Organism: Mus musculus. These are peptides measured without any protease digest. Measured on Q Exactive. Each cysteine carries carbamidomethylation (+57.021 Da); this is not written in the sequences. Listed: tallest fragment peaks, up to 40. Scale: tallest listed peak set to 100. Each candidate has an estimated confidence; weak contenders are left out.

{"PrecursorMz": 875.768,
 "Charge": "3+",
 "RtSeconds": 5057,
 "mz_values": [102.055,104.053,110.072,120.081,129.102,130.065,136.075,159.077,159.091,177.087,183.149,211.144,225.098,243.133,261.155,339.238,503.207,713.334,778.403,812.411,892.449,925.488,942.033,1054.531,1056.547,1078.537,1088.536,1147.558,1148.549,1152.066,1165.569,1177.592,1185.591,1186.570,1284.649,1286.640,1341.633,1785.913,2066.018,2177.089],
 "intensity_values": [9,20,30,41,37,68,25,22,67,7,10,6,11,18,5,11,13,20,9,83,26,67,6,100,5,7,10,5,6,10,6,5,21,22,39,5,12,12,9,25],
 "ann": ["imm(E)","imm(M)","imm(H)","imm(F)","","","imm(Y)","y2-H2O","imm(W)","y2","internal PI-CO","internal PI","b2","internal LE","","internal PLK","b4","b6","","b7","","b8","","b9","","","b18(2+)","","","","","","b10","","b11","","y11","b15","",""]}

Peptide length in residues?
A total of 22 residues.

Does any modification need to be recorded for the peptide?
No modifications to list.

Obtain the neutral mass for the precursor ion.
A neutral mass of 2624.282 Da follows from (m/z − 1.00728) × 3.

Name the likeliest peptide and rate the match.
HSFMPIVLEMVPLKYFENWSAS - confident, 99%